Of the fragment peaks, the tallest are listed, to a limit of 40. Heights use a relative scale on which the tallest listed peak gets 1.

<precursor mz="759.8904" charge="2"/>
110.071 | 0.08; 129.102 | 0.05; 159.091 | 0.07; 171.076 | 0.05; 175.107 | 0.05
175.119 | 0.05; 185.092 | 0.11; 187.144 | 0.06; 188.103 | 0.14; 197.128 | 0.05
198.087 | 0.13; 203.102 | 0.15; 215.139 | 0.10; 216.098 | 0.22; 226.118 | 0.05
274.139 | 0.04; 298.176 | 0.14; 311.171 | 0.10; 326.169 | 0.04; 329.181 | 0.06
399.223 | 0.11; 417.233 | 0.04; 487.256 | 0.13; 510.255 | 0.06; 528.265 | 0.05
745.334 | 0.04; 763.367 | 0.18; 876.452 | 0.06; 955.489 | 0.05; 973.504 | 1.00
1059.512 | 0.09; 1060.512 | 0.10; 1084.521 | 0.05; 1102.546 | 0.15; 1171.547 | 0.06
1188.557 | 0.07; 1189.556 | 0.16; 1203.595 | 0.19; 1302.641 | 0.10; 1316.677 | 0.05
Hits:
1) TTLTEPIGTNTGTGR, 99%
PTMs: none | Formula: C62H107N19O25 | Precursor mass error: -1.5 ppm | Matched intensity: 72% | Bond coverage: 7 of 14 | Precursor neutral mass: 1517.766 Da
Marked peaks:
175.12 → y1
763.37 → y8
876.45 → y9
973.50 → y10
487.26 → y10^2+
1102.55 → y11
1203.60 → y12
1316.68 → y13
203.10 → b2
417.23 → b4
955.49 → y10-H2O
185.09 → b2-H2O
298.18 → b3-H2O
399.22 → b4-H2O
528.27 → b5-H2O
175.11 → a2
187.14 → int TL-CO
188.10 → int TN-CO
197.13 → int TL-H2O
198.09 → int TN-H2O
215.14 → int TL
216.10 → int TN

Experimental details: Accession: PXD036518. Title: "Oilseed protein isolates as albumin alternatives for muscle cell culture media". Experimental condition: organism: Brassica napus; material: rapeseed protein isolate; extract: alkaline extraction, acid precipitation, soluble at pH 7.2, ultrafiltration 3 kDa. Digestion: trypsin. The instrument was Orbitrap Exploris 480, and the fragmentation method was HCD.